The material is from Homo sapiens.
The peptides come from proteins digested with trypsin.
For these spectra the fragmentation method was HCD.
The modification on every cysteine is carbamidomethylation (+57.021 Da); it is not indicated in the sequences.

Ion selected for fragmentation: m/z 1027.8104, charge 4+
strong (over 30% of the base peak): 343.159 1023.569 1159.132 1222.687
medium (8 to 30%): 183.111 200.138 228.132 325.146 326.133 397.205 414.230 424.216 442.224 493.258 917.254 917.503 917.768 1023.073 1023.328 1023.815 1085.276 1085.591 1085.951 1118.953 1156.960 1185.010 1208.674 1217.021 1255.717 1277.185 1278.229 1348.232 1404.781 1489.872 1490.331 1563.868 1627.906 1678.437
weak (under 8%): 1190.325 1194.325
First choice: QVDVPTLTGAFGILAAHVPTLQVLRPGLVVVHAEDGTTSK isolated at M+1 (confidence 90%)
Calculated monoisotopic mass: 4106.2528 Da
Explained intensity: 67%
Bond coverage: 13 of 39
From protein: ATP synthase F(1) complex subunit delta, mitochondrial (ATP5F1D, P30049)
Position in protein: 57-96
Measured neutral mass: 4107.212 Da (M+1 peak)
Interpreted peaks:
200.138,a2+
228.132,b2+
325.146,b3-H2O+
326.133,b3-NH3+
343.159,b3+
414.230,a4+
424.216,b4-H2O+
442.224,b4+
493.258,y5+
1023.073,precursor-H2O++++
1023.328,precursor-NH3++++
1085.276,y32+++
1118.953,y33+++
1159.132,y22++
1190.325,y35+++
1208.674,y23++
1222.687,y36+++
1255.717,y37+++
1277.185,y24++
1348.232,y26++
1404.781,y27++
1489.872,y29++